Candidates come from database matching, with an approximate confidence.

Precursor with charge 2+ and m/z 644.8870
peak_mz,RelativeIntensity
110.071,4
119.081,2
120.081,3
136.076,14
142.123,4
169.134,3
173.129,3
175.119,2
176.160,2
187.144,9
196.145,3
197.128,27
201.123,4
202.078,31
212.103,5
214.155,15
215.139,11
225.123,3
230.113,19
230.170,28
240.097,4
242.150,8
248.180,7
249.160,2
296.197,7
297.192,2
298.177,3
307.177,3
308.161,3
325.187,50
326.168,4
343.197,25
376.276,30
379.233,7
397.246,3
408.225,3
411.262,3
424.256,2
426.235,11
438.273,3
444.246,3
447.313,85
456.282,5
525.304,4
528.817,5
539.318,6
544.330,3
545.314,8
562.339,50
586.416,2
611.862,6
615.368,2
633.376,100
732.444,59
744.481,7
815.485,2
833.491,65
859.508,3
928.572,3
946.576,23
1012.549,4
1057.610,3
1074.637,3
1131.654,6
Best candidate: LTQLTVADAK(tmt)
Assignment confidence: 99%
Mods: a TMT 6/10/11-plex tag on K10; Formula: C54[13C]4H102N13[15N]O18; Monoisotopic mass: 1287.7601 Da; Explained intensity: 80%; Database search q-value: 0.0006; Observed mass: 1287.759 Da; Residues whose order the peaks leave open: L1-T2
Fragment assignments: 376.276 y1 +K(tmt) | 447.313 y2 +A | 562.339 y3 +D | 633.376 y4 +A | 732.444 y5 +V | 833.491 y6 +T | 946.576 y7 +L | 1074.637 y8 +Q | 215.139 b2 +LT | 343.197 b3 +Q | 456.282 b4 +L | 544.330 y3-H2O | 545.314 y3-NH3 | 615.368 y4-H2O | 815.485 y6-H2O | 928.572 y7-H2O | 1057.610 y8-NH3 | 528.817 y8-H2O²⁺ | 197.128 b2-H2O | 325.187 b3-H2O | 326.168 b3-NH3 | 438.273 b4-H2O | 539.318 b5-H2O | 187.144 a2 | 173.129 internal TV-CO | 201.123 internal TV | 212.103 internal TQ-H2O | 214.155 internal QL-CO | 230.113 internal TQ | 242.150 internal QL | 444.246 internal TQLT | 230.170 cleaved tag

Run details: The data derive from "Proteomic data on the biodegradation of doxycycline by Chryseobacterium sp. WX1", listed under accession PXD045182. The sample material stems from Chryseobacterium sp. P567. Cells lysed in 8 M urea/1% SDS with sonication, BCA quantified, reduced, alkylated, digested; peptides TMT-labelled, pooled, fractionated by high-pH C18 UPLC; fractions analysed on Orbitrap Exploris 480. Digested with trypsin. The measurements used Orbitrap Exploris 480 as the mass spectrometer and HCD for fragmentation.